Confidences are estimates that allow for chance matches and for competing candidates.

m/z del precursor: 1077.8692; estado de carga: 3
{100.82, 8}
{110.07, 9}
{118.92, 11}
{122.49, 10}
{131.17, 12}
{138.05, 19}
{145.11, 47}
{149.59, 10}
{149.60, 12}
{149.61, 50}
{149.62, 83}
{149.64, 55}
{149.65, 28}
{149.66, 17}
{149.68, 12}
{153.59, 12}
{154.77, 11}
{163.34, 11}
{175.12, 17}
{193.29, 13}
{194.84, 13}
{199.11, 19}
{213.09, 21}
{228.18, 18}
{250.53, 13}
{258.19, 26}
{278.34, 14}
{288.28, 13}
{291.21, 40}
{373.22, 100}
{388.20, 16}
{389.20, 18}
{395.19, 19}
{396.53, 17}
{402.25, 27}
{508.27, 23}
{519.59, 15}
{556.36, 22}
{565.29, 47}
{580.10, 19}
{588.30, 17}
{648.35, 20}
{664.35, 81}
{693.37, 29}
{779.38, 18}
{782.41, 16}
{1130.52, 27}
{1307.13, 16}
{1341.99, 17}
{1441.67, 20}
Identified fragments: cleaved tag (145.11), b1 (258.19), y1 (291.21), b2 (373.22), y3 (508.27), y4 (565.29), y5 (664.35), y6 (779.38), y9 (1130.52), y12 (1441.67)
Best candidate: [+144.1021]-IDPTVTMMQVEEK[+144.1021]PDVTYSDVGGC[+57.0215]K[+144.1021]
Estimated probability: 0.90
Mods: an iTRAQ 4-plex tag on the N-terminus, an iTRAQ 4-plex tag on K13, carbamidomethylation on C24 and an iTRAQ 4-plex tag on K25
Molecular formula: C130[13C]9H227N32[15N]3O46S3
Error: -0.5 ppm
Intensity explained: 36%
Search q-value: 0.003
Protein: 26S proteasome regulatory subunit 7 (Psmc2, P46471)
Location: 157-181
Species: Mus musculus
Precursor neutral mass: 3230.586 Da

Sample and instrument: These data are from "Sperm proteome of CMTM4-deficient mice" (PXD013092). Species of origin: Mus musculus. Recorded for this sample: material: sperm; itraq mix: Cmtm4 knockout and wild type. Proteolytic enzyme: trypsin. Acquired on Q Exactive.